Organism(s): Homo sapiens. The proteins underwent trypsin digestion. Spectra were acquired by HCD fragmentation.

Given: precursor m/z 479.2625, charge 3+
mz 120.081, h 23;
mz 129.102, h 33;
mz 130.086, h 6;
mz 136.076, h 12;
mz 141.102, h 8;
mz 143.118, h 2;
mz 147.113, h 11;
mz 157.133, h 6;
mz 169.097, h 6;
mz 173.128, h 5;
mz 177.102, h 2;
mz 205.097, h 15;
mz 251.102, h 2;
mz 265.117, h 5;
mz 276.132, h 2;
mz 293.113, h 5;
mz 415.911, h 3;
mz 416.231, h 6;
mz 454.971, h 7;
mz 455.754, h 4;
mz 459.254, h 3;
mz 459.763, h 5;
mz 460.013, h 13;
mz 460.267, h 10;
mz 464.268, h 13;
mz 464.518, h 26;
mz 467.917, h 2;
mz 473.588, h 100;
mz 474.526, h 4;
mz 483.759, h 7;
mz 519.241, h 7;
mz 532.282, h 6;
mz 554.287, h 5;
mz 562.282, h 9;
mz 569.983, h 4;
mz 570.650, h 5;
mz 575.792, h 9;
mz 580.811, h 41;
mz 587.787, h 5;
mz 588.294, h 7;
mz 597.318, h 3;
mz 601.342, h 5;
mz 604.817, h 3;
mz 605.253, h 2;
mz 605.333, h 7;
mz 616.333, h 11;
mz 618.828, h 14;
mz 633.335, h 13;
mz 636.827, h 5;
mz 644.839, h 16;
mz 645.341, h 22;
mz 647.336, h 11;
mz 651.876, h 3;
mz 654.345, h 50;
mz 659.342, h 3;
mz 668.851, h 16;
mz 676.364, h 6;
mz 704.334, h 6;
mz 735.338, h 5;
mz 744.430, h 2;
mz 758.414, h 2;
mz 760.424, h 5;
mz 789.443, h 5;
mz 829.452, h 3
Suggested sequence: KALYEALKENEK
Match confidence: 99%
Modifications: none | Chemical formula: C64H106N16O21 | Calculated mass: 1434.7718 Da | Error: -4.3 ppm | Bond coverage: 9 of 11 | Source protein: Geminin (GMNN, O75496) | Protein positions: 108-119 | Taxon: Homo sapiens | Precursor neutral mass: 1434.766 Da
Marked peaks: 473.588 (prec-NH3 3+), 654.345 (y11 2+), 580.811 (b10 2+), 129.102 (y1-H2O), 645.341 (b11 2+), 618.828 (y10 2+), 136.076 (Y immonium), 147.113 (y1), 647.336 (y5), 562.282 (y9 2+), 588.294 (b5-NH3), 605.333 (b5), 519.241 (y4), 676.364 (b6), 130.086 (y1-NH3), 416.231 (y7 2+), 265.117 (internal YE-CO), 636.827 (b11-NH3 2+), 789.443 (b7), 760.424 (y6), 293.113 (internal YE), 459.254 (b4-NH3), 659.342 (b6-NH3)